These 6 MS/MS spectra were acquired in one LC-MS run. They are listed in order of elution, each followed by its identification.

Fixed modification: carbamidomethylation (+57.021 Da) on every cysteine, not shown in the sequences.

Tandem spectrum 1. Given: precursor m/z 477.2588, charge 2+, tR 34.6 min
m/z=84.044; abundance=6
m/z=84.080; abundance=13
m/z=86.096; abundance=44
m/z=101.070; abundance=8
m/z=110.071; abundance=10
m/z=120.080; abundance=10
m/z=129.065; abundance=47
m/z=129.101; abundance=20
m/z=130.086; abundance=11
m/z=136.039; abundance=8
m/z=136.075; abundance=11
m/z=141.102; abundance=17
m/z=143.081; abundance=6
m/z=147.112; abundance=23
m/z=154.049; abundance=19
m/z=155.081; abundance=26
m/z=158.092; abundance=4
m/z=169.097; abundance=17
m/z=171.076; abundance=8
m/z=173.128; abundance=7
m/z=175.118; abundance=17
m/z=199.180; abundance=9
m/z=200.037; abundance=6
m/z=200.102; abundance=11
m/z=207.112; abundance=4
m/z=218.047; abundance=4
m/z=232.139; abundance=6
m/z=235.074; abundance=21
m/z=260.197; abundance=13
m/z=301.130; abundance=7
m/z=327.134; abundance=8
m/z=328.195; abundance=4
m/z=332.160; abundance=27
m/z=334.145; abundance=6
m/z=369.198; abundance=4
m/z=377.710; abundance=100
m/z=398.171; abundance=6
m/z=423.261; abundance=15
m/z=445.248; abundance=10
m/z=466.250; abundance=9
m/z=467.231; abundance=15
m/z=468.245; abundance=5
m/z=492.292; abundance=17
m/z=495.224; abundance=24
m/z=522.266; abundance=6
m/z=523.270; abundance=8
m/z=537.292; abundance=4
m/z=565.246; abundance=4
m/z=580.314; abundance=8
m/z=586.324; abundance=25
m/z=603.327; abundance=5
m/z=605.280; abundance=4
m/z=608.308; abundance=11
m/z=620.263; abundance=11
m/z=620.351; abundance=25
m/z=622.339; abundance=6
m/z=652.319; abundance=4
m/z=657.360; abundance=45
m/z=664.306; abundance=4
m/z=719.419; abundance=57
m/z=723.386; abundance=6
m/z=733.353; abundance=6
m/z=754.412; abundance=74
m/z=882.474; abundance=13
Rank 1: AGAPAYYLK
Posterior probability: 99%
Theoretical neutral mass: 952.5018 Da; Precursor error: +1.3 ppm; Organism: Toxoplasma gondii; Measured neutral mass: 952.503 Da; Residues the ladder does not order: none
Peak labels: imm(K-NH3) at 84.08, imm(L/I) at 86.10, a2+ at 101.07, b2+ at 129.07, y1-H2O+ at 129.10, y1-NH3+ at 130.09, imm(Y) at 136.08, AP-CO internal at 141.10, y1+ at 147.11, AP internal at 169.10, b3+ at 200.10, y2+ at 260.20, YY internal at 327.13, PAY internal at 332.16, y6-NH3++ at 369.20, y6++ at 377.71, AYY internal at 398.17, y3+ at 423.26, PAYY internal at 495.22, y4+ at 586.32, PAYYL internal at 608.31, y5+ at 657.36, y6+ at 754.41, y8+ at 882.47

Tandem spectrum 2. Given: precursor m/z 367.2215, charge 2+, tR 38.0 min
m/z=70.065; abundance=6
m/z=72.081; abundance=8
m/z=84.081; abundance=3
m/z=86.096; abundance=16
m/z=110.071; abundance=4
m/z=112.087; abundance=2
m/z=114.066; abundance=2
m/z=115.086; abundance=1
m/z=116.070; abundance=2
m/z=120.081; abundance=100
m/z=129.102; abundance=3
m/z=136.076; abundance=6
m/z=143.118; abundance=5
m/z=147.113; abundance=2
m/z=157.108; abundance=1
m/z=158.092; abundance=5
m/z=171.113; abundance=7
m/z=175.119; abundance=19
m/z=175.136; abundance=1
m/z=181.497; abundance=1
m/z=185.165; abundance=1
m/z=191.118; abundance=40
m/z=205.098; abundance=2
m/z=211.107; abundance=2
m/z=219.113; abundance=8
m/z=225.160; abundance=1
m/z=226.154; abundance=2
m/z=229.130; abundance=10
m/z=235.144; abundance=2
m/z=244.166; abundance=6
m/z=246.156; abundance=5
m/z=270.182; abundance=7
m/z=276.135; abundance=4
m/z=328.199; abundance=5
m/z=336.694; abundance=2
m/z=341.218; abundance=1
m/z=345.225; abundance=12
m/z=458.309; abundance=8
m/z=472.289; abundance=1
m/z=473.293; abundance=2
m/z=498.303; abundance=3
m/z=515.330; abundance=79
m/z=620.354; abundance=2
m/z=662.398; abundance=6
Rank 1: AFGLVAR
Posterior probability: 99%
Theoretical neutral mass: 732.4283 Da; Precursor error: +0.3 ppm; Organism: Toxoplasma gondii; Measured neutral mass: 732.428 Da; Residues the ladder does not order: none
Peak labels: imm(V) at 72.08, imm(L/I) at 86.10, imm(R-NH3) at 112.09, imm(F) at 120.08, GL-CO internal at 143.12, y1-H2O+ at 157.11, y1-NH3+ at 158.09, GL internal at 171.11, y1+ at 175.12, a2+ at 191.12, FG internal at 205.10, b2+ at 219.11, y2-NH3+ at 229.13, y2+ at 246.16, GLV internal at 270.18, b3+ at 276.14, y3-NH3+ at 328.20, GLVA internal at 341.22, y3+ at 345.23, y4+ at 458.31, y5-NH3+ at 498.30, y5+ at 515.33, y6+ at 662.40

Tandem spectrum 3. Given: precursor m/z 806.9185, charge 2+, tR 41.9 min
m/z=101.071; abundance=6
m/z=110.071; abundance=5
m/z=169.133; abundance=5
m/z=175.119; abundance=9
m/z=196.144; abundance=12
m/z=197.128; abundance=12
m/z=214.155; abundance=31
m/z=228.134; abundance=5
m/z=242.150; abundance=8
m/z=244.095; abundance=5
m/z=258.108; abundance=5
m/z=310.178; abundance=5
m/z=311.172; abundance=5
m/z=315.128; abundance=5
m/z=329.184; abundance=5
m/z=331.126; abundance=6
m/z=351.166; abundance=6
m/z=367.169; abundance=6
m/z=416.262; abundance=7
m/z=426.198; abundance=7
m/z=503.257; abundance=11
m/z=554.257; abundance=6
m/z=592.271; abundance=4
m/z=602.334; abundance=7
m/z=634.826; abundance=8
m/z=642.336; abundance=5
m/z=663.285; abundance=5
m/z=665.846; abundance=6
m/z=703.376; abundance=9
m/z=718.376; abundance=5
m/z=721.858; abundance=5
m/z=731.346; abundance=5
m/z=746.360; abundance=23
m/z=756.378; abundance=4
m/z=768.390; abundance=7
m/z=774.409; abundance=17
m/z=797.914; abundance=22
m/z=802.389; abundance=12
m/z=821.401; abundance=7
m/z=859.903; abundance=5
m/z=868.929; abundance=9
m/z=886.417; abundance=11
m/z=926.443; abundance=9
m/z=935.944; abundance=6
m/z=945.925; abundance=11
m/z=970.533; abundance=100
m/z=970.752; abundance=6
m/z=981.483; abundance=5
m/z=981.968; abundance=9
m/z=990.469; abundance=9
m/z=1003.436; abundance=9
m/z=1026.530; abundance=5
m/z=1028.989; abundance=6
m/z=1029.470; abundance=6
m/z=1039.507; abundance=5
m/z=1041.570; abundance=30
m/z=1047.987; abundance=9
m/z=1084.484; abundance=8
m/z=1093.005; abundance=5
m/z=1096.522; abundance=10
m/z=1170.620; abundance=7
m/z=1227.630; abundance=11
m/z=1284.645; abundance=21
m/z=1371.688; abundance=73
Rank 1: QISGGEAPVATVGAAER
Posterior probability: 99%
Theoretical neutral mass: 1611.8216 Da; Precursor error: +0.5 ppm; Organism: Toxoplasma gondii; Measured neutral mass: 1611.822 Da; Residues the ladder does not order: Q1-I2, P8-V9, G13-E16
Peak labels: a1+ at 101.07, PV-CO internal at 169.13, y1+ at 175.12, PV internal at 197.13, a2+ at 214.16, VGA internal at 228.13, b2+ at 242.15, GGE internal at 244.10, GEA internal at 258.11, b3-H2O+ at 311.17, GGEA internal at 315.13, b3+ at 329.18, SGGE internal at 331.13, b5-NH3+ at 426.20, y5+ at 503.26, b6-H2O+ at 554.26, y6+ at 602.33, y7+ at 703.38, y8+ at 774.41, precursor-H2O++ at 797.91, y10+ at 970.53, y11+ at 1041.57, y12+ at 1170.62, y13+ at 1227.63, y14+ at 1284.65, y15+ at 1371.69

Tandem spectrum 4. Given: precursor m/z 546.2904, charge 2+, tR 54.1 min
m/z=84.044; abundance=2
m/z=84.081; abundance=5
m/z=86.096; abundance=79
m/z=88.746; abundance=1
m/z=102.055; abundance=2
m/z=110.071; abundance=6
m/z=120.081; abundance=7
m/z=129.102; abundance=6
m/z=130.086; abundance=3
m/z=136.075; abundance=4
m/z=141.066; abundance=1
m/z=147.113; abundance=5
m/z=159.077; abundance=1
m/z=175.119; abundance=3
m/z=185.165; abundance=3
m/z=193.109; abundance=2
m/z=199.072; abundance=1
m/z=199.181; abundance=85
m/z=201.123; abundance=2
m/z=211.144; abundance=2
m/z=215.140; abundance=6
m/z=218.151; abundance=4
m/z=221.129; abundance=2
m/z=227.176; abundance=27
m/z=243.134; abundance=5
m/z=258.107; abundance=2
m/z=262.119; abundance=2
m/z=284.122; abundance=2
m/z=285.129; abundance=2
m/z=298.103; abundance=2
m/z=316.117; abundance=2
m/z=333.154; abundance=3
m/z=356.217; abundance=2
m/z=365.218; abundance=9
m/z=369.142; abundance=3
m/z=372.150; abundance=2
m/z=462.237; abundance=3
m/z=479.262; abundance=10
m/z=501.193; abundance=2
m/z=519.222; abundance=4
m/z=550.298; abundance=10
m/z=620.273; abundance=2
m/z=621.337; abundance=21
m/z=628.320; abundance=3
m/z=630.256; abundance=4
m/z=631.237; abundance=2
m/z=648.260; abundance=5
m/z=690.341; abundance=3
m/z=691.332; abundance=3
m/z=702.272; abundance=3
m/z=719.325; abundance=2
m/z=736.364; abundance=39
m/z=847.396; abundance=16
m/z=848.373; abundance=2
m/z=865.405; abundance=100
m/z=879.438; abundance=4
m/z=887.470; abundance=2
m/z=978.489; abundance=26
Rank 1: LLEDAANFAK
Posterior probability: 99%
Theoretical neutral mass: 1090.5659 Da; Precursor error: +0.3 ppm; Measured neutral mass: 1090.566 Da; Residues the ladder does not order: none
Peak labels: imm(E-H2O) at 84.04, imm(K-NH3) at 84.08, imm(L/I) at 86.10, imm(E) at 102.06, imm(F) at 120.08, y1-H2O+ at 129.10, y1-NH3+ at 130.09, y1+ at 147.11, a2+ at 199.18, y2-NH3+ at 201.12, LE-CO internal at 215.14, y2+ at 218.15, b2+ at 227.18, LE internal at 243.13, DAA internal at 258.11, NF internal at 262.12, ANF internal at 333.15, b3+ at 356.22, y3+ at 365.22, DAAN internal at 372.15, y4-NH3+ at 462.24, y4+ at 479.26, y5+ at 550.30, y6+ at 621.34, y7+ at 736.36, y8-H2O+ at 847.40, y8-NH3+ at 848.37, y8+ at 865.41, y9+ at 978.49

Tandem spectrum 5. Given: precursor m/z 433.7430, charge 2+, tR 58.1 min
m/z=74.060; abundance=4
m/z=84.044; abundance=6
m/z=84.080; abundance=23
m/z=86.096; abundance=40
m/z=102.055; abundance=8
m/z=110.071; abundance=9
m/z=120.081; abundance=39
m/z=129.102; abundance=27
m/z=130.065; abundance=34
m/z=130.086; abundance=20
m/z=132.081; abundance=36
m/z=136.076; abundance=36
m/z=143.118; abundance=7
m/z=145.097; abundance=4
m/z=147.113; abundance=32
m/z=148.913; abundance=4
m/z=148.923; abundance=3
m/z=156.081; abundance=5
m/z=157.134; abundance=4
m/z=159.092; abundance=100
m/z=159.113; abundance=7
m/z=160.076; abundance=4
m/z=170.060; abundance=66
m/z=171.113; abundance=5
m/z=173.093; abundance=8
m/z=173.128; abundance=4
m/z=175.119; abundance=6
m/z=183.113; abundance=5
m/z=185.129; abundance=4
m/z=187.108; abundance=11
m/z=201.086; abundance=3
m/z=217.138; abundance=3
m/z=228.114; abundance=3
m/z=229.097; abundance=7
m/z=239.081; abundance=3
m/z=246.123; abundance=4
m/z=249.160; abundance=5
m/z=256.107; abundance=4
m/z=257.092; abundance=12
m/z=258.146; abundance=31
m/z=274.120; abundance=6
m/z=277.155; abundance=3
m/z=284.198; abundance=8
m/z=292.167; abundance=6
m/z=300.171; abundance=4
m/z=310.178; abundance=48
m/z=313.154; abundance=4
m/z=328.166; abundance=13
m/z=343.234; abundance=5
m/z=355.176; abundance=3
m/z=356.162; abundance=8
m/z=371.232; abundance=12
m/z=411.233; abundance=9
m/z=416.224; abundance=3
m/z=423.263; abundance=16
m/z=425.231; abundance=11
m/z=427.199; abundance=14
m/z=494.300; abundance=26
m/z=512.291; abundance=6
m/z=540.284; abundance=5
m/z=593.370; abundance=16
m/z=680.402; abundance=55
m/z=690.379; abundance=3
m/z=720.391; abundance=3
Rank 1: WSVALYK
Posterior probability: 99%
Theoretical neutral mass: 865.4698 Da; Precursor error: +1.9 ppm; Organism: Toxoplasma gondii; Measured neutral mass: 865.471 Da; Residues the ladder does not order: none
Peak labels: imm(K-NH3) at 84.08, imm(L/I) at 86.10, y1-H2O+ at 129.10, y1-NH3+ at 130.09, imm(Y) at 136.08, VA-CO internal at 143.12, y1+ at 147.11, AL-CO internal at 157.13, imm(W) at 159.09, SV-CO internal at 159.11, VA internal at 171.11, AL internal at 185.13, SV internal at 187.11, a2+ at 246.12, LY-CO internal at 249.16, b2-H2O+ at 256.11, SVA internal at 258.15, b2+ at 274.12, LY internal at 277.16, VAL internal at 284.20, y2-H2O+ at 292.17, y2+ at 310.18, b3-H2O+ at 355.18, SVAL internal at 371.23, y3+ at 423.26, precursor-NH3++ at 425.23, y4+ at 494.30, y5+ at 593.37, y6+ at 680.40

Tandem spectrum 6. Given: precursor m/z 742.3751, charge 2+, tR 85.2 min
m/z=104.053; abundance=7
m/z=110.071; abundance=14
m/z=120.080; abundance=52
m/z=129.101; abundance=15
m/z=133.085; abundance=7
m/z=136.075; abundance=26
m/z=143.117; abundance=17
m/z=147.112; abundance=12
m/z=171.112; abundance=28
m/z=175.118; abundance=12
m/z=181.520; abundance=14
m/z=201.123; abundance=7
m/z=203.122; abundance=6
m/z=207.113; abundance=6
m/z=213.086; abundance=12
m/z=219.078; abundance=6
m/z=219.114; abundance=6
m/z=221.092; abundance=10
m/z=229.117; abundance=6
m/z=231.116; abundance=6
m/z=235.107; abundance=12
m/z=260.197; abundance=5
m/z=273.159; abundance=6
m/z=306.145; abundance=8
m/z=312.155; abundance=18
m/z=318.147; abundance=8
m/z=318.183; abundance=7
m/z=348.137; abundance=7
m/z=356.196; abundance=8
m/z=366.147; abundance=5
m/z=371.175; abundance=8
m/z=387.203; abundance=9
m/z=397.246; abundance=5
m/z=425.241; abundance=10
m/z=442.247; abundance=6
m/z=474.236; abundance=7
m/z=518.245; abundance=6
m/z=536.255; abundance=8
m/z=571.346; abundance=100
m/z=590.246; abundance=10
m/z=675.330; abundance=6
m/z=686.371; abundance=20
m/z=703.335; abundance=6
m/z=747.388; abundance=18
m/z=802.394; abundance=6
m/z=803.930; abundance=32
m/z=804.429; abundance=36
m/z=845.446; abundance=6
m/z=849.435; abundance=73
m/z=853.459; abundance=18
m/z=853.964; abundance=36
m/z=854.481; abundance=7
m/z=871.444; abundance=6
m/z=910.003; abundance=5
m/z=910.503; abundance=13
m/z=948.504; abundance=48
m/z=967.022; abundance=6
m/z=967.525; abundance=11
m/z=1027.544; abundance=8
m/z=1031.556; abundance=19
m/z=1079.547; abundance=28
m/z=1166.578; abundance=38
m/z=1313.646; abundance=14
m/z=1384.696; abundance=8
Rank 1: VAFSMVYDPDVIK
Posterior probability: 90%
Theoretical neutral mass: 1482.7429 Da; Precursor error: -4.9 ppm; Organism: Toxoplasma gondii; Measured neutral mass: 1482.736 Da; Residues the ladder does not order: P9-V11
Peak labels: imm(M) at 104.05, imm(F) at 120.08, y1-H2O+ at 129.10, imm(Y) at 136.08, a2+ at 143.12, y1+ at 147.11, b2+ at 171.11, MV-CO internal at 203.12, FS-CO internal at 207.11, DP internal at 213.09, SM internal at 219.08, AF internal at 219.11, MV internal at 231.12, FS internal at 235.11, y2+ at 260.20, AFS internal at 306.15, PDV internal at 312.16, SMV internal at 318.15, b3+ at 318.18, FSM-H2O internal at 348.14, FSM internal at 366.15, b4-H2O+ at 387.20, PDVI internal at 425.24, b5-H2O+ at 518.25, b5+ at 536.26, y5+ at 571.35, y6+ at 686.37, y7+ at 849.44, y8+ at 948.50, y9+ at 1079.55, y10+ at 1166.58, y11+ at 1313.65, y12+ at 1384.70

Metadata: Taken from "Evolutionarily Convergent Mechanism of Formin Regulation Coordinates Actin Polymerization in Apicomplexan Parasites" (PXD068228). Species of origin: Toxoplasma gondii ME49. Bead-bound proteins boiled in reducing buffer, partly separated on 12% Bis-Tris gel, Coomassie-stained, excised, reduced, alkylated, trypsin-digested in gel; 2 h C18 nanoLC on Orbitrap Eclipse, data-dependent HCD MS2. Experimental condition: strain: ME49; extract: in-gel tryptic digest. Proteins were subjected to digestion with trypsin. Measured on Orbitrap Eclipse.